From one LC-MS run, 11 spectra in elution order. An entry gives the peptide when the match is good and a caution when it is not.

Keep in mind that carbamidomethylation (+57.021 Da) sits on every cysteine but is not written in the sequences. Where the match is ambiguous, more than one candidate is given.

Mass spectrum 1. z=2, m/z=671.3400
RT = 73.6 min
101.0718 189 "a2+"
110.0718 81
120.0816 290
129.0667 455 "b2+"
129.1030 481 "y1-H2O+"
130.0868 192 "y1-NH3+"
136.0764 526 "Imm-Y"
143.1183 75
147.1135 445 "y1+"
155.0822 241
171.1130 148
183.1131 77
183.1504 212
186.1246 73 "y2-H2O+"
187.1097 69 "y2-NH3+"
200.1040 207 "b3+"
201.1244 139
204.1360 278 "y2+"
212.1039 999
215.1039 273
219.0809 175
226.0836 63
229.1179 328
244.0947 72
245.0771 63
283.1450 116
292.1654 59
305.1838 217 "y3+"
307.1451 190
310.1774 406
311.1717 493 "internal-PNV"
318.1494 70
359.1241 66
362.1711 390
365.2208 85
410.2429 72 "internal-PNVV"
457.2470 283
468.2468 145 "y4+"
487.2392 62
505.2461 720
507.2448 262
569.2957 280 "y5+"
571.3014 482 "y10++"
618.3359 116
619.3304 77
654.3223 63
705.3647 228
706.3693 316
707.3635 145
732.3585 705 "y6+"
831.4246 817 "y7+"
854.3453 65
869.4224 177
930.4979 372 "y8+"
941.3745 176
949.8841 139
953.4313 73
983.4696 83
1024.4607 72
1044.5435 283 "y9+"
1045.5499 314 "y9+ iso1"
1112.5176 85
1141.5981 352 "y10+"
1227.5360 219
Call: GAAPNVVYTYTGK as its M+1 isotope
How sure: 0.90
Competing matches: nothing close
Matched intensity: 48%

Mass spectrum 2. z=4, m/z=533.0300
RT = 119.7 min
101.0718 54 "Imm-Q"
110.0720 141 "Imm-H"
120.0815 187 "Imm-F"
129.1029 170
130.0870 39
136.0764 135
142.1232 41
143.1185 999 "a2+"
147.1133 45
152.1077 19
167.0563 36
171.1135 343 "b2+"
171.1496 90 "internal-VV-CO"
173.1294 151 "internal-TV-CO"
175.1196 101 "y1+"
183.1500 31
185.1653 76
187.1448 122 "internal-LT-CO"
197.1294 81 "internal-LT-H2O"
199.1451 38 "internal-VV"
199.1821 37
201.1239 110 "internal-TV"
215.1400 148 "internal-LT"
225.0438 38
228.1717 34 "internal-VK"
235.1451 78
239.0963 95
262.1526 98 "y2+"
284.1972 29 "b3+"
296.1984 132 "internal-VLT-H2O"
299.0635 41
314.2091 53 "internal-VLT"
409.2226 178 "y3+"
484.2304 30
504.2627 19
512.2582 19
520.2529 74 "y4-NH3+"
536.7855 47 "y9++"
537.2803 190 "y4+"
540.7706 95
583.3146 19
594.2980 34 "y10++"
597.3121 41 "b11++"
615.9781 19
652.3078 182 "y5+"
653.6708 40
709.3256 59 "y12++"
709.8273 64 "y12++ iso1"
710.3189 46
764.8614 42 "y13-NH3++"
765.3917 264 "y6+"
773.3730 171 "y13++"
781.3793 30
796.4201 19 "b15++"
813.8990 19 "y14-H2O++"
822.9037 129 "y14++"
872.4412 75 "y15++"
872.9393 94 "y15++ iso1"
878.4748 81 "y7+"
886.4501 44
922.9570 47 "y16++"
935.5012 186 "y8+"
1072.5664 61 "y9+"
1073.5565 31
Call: AVLTVVKDDDHGILDQFSR as its M+1 isotope
How sure: 0.90
Competing matches: nothing close
Matched intensity: 80%

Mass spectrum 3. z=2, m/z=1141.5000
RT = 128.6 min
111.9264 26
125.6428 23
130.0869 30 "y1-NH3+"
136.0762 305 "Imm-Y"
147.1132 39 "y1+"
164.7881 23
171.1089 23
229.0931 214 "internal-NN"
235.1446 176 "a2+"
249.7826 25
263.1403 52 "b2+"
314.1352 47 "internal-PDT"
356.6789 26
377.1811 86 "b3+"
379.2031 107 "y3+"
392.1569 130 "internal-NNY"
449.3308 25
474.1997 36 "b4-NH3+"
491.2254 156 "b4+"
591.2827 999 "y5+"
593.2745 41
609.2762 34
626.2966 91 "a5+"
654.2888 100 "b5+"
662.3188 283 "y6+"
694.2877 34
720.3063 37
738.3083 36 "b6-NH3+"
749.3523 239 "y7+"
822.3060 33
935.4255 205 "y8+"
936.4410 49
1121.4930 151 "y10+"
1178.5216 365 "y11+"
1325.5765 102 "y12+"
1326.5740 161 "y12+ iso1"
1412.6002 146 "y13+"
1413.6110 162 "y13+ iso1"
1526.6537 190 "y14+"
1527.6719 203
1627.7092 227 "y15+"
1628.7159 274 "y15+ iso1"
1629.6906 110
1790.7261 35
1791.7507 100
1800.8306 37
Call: YVNNYTNSFGGEWSAPDTMK as its M+1 isotope
How sure: 0.90
Competing matches: nothing close
Matched intensity: 85%

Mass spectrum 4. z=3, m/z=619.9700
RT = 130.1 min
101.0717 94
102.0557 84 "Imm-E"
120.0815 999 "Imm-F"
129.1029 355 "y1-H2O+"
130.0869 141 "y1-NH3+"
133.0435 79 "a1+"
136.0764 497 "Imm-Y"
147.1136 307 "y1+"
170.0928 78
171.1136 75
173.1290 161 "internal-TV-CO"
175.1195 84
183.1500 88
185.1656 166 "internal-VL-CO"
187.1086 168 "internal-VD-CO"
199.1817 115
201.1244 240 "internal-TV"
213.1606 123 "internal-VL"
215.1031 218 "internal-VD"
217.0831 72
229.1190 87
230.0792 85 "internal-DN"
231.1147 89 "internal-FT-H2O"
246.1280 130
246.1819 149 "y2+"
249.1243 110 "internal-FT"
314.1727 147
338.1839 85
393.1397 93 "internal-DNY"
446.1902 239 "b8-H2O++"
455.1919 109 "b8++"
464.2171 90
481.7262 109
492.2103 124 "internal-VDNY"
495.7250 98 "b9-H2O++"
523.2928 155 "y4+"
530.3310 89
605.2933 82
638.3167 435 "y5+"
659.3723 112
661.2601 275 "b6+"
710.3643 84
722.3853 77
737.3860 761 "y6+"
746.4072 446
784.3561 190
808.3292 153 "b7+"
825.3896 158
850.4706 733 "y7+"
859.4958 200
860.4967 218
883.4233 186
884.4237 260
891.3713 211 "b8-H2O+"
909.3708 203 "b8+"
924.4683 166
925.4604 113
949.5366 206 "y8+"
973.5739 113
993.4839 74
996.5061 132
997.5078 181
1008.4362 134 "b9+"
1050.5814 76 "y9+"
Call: CKEN[Deamidated]GAFTVLVDNYVK
How sure: 0.90
Competing matches: nothing close
Matched intensity: 66%

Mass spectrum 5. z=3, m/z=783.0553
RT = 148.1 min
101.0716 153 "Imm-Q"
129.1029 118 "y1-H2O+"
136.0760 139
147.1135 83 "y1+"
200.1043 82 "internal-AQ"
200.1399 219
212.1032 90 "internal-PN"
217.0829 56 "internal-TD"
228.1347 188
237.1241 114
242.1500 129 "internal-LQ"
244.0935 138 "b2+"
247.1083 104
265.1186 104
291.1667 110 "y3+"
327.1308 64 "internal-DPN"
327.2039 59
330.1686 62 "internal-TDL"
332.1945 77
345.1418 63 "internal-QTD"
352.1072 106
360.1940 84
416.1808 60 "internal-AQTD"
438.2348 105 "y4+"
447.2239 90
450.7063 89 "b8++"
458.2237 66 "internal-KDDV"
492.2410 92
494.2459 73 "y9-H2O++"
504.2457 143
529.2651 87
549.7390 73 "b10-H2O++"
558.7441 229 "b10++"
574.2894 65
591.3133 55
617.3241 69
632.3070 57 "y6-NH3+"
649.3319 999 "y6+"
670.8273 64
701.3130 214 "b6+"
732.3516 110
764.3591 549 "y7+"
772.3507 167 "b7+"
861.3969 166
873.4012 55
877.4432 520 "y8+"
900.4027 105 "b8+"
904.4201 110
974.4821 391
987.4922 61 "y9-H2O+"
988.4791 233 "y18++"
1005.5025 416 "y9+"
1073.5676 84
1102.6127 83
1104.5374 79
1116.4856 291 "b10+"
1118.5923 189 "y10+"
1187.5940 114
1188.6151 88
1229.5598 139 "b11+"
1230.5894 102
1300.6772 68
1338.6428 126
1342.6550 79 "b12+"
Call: N[Deamidated]QKDDVAQTDLLQIDPNFGSK
How sure: 0.75
Competing matches: NQ[Deamidated]KDDVAQTDLLQIDPNFGSK (prob. 0.20)
The peaks do not settle the modification site.

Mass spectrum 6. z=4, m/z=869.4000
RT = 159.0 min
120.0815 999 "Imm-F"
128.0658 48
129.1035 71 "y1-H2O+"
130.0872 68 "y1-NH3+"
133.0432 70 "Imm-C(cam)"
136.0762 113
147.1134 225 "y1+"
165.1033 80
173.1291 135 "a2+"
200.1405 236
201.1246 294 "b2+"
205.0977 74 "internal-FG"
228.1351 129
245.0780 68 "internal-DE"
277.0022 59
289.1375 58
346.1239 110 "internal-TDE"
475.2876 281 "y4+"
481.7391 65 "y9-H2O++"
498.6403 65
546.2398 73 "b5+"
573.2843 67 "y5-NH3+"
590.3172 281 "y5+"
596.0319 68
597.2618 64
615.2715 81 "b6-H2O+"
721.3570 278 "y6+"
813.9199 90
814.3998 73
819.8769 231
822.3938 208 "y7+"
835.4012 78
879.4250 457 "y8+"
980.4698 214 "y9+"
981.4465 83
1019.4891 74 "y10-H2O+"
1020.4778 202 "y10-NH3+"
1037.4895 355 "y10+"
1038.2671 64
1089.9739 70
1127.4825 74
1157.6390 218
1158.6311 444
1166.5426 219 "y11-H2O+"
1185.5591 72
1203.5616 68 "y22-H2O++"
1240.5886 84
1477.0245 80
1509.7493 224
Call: VTDETSGCSLTCAQFHPDGLIFGTGTMDSQIK as its M+1 isotope
How sure: 0.90
Competing matches: nothing close
Matched intensity: 64%

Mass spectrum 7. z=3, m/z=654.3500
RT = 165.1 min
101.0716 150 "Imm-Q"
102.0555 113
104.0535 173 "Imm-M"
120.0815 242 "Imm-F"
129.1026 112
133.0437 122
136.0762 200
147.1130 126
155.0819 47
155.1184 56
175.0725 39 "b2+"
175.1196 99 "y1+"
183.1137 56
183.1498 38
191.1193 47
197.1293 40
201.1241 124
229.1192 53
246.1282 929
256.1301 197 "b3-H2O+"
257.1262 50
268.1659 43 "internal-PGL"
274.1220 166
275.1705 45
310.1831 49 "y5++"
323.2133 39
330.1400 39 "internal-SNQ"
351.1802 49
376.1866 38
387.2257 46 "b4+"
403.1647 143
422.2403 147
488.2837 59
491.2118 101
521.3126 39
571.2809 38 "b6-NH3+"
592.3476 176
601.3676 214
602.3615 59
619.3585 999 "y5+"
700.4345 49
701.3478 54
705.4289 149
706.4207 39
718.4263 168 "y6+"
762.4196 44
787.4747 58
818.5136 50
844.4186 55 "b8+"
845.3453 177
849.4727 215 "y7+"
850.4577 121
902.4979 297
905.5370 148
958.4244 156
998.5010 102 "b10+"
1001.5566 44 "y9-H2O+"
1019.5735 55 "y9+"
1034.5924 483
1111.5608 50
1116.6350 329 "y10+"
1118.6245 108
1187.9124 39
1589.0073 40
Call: SSVLSNQQPGLMVPFSLR as its M+1 isotope
How sure: 0.90
Competing matches: nothing close
Matched intensity: 36%

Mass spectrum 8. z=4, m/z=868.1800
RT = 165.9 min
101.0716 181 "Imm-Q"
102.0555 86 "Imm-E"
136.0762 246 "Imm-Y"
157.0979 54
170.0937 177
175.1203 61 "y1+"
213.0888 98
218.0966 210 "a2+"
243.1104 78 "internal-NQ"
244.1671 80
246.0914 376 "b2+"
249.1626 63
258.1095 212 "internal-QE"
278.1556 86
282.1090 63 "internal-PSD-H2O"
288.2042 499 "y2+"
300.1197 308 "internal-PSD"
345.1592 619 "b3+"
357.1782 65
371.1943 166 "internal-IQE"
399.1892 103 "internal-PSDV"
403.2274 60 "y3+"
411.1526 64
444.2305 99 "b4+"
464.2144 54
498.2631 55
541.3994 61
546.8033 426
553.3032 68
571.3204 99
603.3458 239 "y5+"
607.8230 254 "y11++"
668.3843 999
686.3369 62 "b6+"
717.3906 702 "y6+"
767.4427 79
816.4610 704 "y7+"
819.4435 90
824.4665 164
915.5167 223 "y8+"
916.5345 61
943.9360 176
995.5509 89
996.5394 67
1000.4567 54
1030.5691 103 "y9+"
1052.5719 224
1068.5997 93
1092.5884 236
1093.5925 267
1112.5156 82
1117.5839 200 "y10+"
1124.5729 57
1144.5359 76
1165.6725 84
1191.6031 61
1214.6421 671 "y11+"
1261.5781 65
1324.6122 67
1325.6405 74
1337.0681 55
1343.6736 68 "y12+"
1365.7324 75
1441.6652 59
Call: NMVVNQAQSCPEHIIYIQEPSDVVNSLDLR as its M+1 isotope
How sure: 0.80
Competing matches: nothing close

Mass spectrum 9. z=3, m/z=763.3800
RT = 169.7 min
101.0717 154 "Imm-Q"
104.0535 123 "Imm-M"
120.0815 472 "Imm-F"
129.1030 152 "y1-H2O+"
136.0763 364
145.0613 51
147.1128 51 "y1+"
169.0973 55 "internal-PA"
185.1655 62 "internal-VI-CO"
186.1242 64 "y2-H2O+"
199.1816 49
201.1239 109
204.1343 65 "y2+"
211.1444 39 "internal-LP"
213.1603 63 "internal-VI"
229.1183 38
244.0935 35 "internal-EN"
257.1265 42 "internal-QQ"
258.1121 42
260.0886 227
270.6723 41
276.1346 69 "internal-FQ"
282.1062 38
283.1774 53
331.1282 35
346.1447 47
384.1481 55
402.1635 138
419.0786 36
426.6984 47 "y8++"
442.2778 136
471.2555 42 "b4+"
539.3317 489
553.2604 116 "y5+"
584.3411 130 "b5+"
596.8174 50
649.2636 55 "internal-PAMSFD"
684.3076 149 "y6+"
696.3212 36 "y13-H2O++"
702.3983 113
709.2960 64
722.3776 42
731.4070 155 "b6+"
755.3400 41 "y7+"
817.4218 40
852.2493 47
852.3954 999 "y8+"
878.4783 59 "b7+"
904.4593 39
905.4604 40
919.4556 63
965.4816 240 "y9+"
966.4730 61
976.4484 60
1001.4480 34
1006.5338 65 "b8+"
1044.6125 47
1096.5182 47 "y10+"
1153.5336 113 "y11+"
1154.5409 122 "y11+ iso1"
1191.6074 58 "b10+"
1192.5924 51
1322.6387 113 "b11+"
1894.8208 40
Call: KENVIFFQQGMLPAMSFDGK as its M+1 isotope
How sure: 0.80
Competing matches: KENVIFFQQ[Deamidated]GMLPAMSFDGK (prob. 0.10)
Deamidation and a 13C precursor both add about 1 Da.

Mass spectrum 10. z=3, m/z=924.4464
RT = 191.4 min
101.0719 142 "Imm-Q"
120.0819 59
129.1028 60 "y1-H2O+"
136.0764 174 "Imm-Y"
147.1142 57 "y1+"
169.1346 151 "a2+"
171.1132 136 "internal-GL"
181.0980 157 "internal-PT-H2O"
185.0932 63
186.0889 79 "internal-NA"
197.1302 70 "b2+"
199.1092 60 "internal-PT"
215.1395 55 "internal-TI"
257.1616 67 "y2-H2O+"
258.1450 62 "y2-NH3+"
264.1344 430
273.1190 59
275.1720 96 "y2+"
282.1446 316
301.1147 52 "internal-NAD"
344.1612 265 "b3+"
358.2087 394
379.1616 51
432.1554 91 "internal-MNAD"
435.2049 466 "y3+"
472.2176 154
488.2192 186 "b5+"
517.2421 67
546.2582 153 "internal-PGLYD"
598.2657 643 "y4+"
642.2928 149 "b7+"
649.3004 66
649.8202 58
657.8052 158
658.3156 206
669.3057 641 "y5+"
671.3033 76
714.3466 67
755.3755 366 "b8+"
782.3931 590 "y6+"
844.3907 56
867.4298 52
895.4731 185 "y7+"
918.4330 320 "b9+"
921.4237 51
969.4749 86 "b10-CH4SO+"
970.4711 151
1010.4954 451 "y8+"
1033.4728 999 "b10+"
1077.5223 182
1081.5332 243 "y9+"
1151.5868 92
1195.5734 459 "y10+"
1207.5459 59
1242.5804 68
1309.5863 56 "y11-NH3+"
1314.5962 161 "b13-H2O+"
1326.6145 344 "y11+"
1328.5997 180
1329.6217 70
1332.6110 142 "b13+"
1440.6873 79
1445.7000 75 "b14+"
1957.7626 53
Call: PVM[Oxidation]SGPGLYDPTTIMNADILAYCQK
How sure: 0.99
Competing matches: nothing close
Matched intensity: 72%

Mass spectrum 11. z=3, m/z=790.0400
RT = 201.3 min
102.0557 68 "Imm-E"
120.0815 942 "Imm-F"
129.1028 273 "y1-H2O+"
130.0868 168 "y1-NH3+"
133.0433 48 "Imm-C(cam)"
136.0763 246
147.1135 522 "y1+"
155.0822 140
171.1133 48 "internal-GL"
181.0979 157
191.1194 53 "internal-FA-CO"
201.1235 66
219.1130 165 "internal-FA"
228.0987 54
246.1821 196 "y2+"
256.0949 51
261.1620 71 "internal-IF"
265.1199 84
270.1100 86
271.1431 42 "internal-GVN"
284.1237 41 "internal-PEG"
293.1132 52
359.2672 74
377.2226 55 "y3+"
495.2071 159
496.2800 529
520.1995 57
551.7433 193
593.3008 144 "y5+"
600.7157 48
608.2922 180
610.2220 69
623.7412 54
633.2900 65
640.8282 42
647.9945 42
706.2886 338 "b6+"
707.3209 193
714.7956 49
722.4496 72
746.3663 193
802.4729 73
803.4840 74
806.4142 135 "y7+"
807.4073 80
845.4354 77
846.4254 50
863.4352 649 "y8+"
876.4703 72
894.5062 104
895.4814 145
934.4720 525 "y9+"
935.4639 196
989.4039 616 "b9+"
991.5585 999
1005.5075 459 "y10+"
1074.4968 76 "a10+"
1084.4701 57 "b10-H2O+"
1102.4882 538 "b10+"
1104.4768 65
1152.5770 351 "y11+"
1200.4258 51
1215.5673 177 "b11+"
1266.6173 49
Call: PVCSFDPEGLIFAAGVNSEMVK as its M+1 isotope
How sure: 0.90
Competing matches: nothing close
Matched intensity: 58%

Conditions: Species sampled: Homo sapiens. Sample conditions: strain: HMEC; material: cell line. The enzyme used for digestion was trypsin. Frag. method: HCD.